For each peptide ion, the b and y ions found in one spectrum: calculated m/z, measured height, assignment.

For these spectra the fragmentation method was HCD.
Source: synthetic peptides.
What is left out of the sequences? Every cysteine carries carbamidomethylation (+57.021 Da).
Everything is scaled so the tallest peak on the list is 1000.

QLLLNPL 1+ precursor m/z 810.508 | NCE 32
BEGIN PEAKS
    229.155 (870) = y2
    242.150 (620) = b2
    343.198 (240) = y3
    355.234 (1000) = b3
    468.318 (230) = b4
    582.361 (120) = b5
END PEAKS

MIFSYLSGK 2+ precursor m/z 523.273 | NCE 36
BEGIN PEAKS
    147.113 (110) = y1
    204.134 (270) = y2
    245.132 (350) = b2
    291.166 (1000) = y3
    392.200 (20) = b3
    404.250 (440) = y4
    567.314 (270) = y5
    654.346 (420) = y6
    801.414 (790) = y7
    914.498 (100) = y8
END PEAKS

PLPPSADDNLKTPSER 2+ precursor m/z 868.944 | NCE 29
BEGIN PEAKS
    175.119 (20) = y1
    211.144 (40) = b2
    488.246 (40) = y4
    589.294 (20) = y5
    666.823 (20) = y12++
    715.350 (70) = y13++
    717.389 (10) = y6
    763.876 (1000) = y14++
    820.418 (10) = y15++
    944.516 (30) = y8
    1059.543 (20) = y9
    1174.570 (20) = y10
    1332.639 (20) = y12
    1429.692 (50) = y13
    1526.745 (30) = y14
END PEAKS

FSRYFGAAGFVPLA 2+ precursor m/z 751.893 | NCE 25
BEGIN PEAKS
    203.139 (40) = y2
    300.192 (1000) = y3
    399.260 (60) = y4
    479.233 (30) = b9++
    552.767 (80) = b10++
    602.301 (50) = b11++
    650.827 (40) = b12++
    701.341 (10) = b5
    707.369 (10) = b13++
    829.399 (20) = b7
    900.436 (30) = b8
    957.458 (50) = b9
    1104.526 (140) = b10
    1203.595 (830) = b11
END PEAKS